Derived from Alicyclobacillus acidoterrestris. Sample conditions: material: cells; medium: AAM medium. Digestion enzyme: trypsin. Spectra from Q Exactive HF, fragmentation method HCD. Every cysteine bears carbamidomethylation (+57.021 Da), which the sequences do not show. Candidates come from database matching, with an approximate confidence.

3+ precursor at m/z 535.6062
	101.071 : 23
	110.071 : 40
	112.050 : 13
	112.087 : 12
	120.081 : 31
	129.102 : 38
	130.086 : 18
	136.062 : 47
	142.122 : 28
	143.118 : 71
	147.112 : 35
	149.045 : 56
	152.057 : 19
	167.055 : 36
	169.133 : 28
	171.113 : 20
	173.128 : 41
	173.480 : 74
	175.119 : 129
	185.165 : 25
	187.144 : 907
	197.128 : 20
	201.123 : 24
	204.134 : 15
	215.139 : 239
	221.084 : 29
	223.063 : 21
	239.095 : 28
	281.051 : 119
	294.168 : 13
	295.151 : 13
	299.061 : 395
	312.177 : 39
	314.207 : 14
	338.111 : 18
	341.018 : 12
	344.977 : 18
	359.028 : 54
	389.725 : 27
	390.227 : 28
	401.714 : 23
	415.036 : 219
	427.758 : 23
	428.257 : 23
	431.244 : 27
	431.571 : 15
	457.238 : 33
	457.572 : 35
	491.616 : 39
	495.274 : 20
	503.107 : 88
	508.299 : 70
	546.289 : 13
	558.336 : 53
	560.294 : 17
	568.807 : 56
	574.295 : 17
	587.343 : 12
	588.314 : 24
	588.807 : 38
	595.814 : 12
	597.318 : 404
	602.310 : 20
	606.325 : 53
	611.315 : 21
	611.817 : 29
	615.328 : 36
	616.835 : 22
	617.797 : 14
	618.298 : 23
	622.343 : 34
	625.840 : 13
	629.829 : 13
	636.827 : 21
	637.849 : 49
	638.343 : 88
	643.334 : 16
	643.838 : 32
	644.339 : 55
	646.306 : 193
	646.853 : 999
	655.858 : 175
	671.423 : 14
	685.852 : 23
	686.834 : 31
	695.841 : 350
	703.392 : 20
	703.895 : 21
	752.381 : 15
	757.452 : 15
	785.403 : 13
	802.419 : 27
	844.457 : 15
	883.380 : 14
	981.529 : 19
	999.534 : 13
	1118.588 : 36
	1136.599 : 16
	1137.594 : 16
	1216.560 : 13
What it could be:
1. TIVGFQT[+79.9663]RNPVHR	0.99
Chemical formula: C67H110N23O21P | Theoretical neutral mass: 1603.7984 Da | Error: -1.0 ppm | Explained intensity: 57% | Bonds covered: 9 of 12 | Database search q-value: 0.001 | Precursor neutral mass: 1603.797 Da | Residues whose order the peaks leave open: F5-T7, P10-V11
Fragment annotation: 646.85 [y11-H3PO4²⁺], 187.14 [a2], 597.32 [y10-H3PO4²⁺], 695.84 [y11²⁺], 215.14 [b2], 646.31 [y10²⁺], 175.12 [y1], 508.30 [y4], 568.81 [y9-H3PO4²⁺], 110.07 [immonium H], 312.18 [y2], 622.34 [y5], 120.08 [immonium F], 686.83 [y11-H2O²⁺], 389.73 [y6²⁺], 431.24 [y7-H3PO4²⁺], 101.07 [immonium Q], 703.90 [y12-H3PO4²⁺ iso1], 495.27 [y8-H3PO4²⁺], 197.13 [b2-H2O], 703.39 [y12-H3PO4²⁺], 1137.59 [y9-H3PO4 iso1], 1136.60 [y9-H3PO4], 752.38 [y12²⁺], 314.21 [b3], 617.80 [y9²⁺], 295.15 [y2-NH3], 294.17 [y2-H2O], 999.53 [b9-H3PO4], 112.09 [immonium R-NH3]